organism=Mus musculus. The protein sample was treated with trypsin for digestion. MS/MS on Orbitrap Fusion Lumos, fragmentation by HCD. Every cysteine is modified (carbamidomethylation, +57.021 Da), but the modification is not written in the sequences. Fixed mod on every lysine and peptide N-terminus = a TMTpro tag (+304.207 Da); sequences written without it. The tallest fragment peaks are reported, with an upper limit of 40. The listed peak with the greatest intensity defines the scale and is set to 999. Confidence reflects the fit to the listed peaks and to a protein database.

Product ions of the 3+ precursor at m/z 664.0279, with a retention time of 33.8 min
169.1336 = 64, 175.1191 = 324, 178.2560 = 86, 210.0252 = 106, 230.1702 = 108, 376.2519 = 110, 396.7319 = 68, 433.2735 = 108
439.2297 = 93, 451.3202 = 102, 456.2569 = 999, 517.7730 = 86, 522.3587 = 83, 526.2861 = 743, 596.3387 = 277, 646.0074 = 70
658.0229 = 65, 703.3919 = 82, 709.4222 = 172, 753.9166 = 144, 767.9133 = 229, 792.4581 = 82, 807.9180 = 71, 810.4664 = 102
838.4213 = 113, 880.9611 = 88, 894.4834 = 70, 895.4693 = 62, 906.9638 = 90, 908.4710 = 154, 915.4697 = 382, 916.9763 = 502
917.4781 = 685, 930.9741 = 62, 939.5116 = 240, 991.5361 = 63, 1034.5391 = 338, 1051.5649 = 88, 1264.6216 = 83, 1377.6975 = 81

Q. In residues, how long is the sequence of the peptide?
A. 15 amino acid residues.

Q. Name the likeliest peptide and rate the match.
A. AGYLTEPVNREPPSR
ID confidence: very high, 99%

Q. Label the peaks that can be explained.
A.
- 175.1191: y1+
- 376.2519: b1+
- 433.2735: b2+
- 439.2297: y4-NH3+
- 456.2569: y4+
- 517.7730: y9-NH3++
- 526.2861: y9++
- 596.3387: b3+
- 658.0229: prec-H2O+++
- 703.3919: b10++
- 709.4222: b4+
- 767.9133: b11++
- 792.4581: b5-H2O+
- 807.9180: y14++
- 810.4664: b5+
- 838.4213: y7-NH3+
- 939.5116: b6+
- 1034.5391: y9-NH3+
- 1051.5649: y9+
- 1264.6216: y11-NH3+

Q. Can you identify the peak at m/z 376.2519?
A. The signal at m/z 376.2519 is annotated b1+: the first residue (A), charge 1+.